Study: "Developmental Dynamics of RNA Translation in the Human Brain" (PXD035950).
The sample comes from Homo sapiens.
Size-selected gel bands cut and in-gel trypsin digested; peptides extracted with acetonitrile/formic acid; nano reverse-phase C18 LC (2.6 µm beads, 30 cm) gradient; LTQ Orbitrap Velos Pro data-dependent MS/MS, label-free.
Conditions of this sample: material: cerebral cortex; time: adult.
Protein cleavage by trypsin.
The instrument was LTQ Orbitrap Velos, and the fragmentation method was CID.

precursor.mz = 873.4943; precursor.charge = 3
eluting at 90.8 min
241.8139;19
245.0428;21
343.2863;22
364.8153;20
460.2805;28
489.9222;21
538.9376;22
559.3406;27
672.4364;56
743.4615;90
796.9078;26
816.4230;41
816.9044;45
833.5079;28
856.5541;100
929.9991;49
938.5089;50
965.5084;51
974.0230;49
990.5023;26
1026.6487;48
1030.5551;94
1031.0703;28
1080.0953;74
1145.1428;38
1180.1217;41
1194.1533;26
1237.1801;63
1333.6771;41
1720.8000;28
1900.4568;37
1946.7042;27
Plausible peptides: {"TLTSLNIESNFITGTGILALVEALK": "good, 90%"}
Elemental formula: C118H200N28O38; Theoretical neutral mass: 2617.4578 Da; Mass error: +1.2 ppm; Share of listed intensity explained: 39%; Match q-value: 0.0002; From protein: Tropomodulin-2 (TMOD2, Q9NZR1); Observed mass: 2617.461 Da
Matched peaks:
241.8139;19 = unassigned
245.0428;21 = unassigned
343.2863;22 = unassigned
364.8153;20 = unassigned
460.2805;28 = y4
489.9222;21 = unassigned
538.9376;22 = unassigned
559.3406;27 = y5
672.4364;56 = y6
743.4615;90 = y7
796.9078;26 = unassigned
816.4230;41 = unassigned
816.9044;45 = unassigned
833.5079;28 = unassigned
856.5541;100 = y8
929.9991;49 = y18-NH3^2+
938.5089;50 = y18^2+
965.5084;51 = unassigned
974.0230;49 = unassigned
990.5023;26 = unassigned
1026.6487;48 = y10
1030.5551;94 = unassigned
1031.0703;28 = unassigned
1080.0953;74 = unassigned
1145.1428;38 = unassigned
1180.1217;41 = unassigned
1194.1533;26 = y23-NH3^2+
1237.1801;63 = unassigned
1333.6771;41 = b12
1720.8000;28 = unassigned
1900.4568;37 = unassigned
1946.7042;27 = unassigned